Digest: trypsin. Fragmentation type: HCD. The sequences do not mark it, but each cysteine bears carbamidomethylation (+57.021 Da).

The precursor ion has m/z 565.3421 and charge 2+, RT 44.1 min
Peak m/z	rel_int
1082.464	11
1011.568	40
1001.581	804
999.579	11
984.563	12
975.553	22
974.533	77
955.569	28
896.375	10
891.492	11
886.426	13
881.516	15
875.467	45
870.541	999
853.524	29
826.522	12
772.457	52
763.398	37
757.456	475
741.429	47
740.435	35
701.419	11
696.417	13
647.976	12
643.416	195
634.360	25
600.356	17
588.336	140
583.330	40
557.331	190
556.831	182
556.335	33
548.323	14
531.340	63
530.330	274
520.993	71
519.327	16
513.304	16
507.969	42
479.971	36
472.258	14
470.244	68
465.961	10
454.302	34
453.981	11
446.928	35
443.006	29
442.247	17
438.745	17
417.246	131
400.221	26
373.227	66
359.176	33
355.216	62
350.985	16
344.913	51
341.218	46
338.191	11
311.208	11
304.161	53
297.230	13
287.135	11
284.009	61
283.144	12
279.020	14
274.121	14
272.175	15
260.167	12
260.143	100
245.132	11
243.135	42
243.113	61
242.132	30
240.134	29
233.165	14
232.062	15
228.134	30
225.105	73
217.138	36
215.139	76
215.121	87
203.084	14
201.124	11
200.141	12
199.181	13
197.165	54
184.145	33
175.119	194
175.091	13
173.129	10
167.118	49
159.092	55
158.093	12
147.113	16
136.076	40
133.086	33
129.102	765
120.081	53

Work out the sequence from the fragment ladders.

The neutral mass is 1128.670 Da for the 2+ precursor at m/z 565.3421.

y ladder, starting at 19.018 for water plus a proton, read from the C-terminus:
y1 175.119: +156.101 = R
y2 304.161: +129.042 = E
y3 417.246: +113.085 = L/I
y4 530.330: +113.084 = L/I
y5 643.416: +113.086 = L/I
y6 757.456: +114.040 = N
y7 870.541: +113.085 = L/I
y8 1001.581: +131.040 = M
Intact peptide (MH+) less the final y ion: 128.10 = K

Reading the b ions from the N-terminus, with a proton (1.007) as the start:
b2 260.143: +259.136 = a gap consistent with K + M
b3 373.227: +113.084 = L/I
b5 600.356: +227.129 = a gap consistent with A + R, or L/I + N, or Q + V
b7 826.522: +226.166 = perhaps L/I + L/I
b8 955.569: +129.047 = E
What is left from the last b ion to MH+ less water: 156.10 = R

The peptide in the match is KMLNLLLER, at 1128.669 Da by calculation. These steps cannot tell L from I.

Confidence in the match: 99%
Matched peaks: [(158.093, "y1-NH3"), (175.119, "y1"), (200.141, "internal-LN-CO"), (215.139, "internal-LE-CO"), (217.138, "internal-ML-CO"), (228.134, "internal-LN"), (242.132, "b2-H2O"), (243.113, "b2-NH3"), (243.135, "internal-LE"), (245.132, "internal-ML"), (260.143, "b2"), (287.135, "y2-NH3"), (304.161, "y2"), (341.218, "internal-LNL"), (355.216, "b3-H2O"), (359.176, "internal-MLN"), (373.227, "b3"), (400.221, "y3-NH3"), (417.246, "y3"), (454.302, "internal-LNLL"), (470.244, "b4-NH3"), (472.258, "internal-MLNL"), (513.304, "y4-NH3"), (530.330, "y4"), (556.335, "p-H2O²⁺"), (556.831, "p-NH3²⁺"), (557.331, "p-NH3²⁺ iso1"), (583.330, "b5-NH3"), (600.356, "b5"), (643.416, "y5"), (696.417, "b6-NH3"), (740.435, "y6-NH3"), (757.456, "y6"), (826.522, "b7"), (870.541, "y7"), (955.569, "b8"), (984.563, "y8-NH3"), (1001.581, "y8")]